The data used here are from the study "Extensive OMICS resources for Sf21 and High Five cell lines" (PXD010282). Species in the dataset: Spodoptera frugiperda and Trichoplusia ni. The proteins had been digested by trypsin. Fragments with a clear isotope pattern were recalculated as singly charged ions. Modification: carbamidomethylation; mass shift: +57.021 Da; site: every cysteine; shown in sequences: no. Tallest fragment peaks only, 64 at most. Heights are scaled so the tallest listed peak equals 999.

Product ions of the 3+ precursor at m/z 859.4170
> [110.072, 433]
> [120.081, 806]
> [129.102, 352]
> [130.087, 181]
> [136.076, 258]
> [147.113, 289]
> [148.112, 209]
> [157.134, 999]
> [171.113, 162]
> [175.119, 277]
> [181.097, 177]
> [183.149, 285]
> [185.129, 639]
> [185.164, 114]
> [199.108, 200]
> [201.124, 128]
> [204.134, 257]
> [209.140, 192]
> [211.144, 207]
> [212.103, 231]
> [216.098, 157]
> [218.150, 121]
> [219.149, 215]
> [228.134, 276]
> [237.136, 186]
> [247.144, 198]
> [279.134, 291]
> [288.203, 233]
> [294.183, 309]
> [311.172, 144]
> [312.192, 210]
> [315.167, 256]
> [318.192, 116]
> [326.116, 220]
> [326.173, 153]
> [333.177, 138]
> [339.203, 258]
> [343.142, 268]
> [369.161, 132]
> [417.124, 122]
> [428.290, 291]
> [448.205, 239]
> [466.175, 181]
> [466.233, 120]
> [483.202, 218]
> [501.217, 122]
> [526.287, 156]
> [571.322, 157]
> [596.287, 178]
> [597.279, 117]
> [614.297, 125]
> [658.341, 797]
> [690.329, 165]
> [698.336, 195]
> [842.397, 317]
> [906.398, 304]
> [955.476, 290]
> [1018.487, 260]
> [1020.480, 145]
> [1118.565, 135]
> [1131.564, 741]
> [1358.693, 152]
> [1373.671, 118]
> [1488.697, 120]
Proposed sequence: NPMGTIPTLVDGDFVISESHATM[Oxidation]K
How sure: strong, 90%
PTMs: oxidation on M23
Share of listed intensity explained: 33%
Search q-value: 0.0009
Observed mass: 2575.229 Da
Peak annotations: 110.072 immonium H; 120.081 immonium F; 129.102 y1-H2O; 130.087 y1-NH3; 147.113 y1; 212.103 b2; 294.183 internal TIP-H2O; 312.192 internal TIP; 326.116 b3-NH3; 343.142 b3; 466.233 y4; 483.202 b5-H2O; 501.217 b5; 526.287 internal PTLVD; 596.287 b6-H2O; 614.297 b6; 690.329 y6; 842.397 y8-CH4SO; 906.398 y8; 1373.671 y13-CH4SO; 1488.697 y14-CH4SO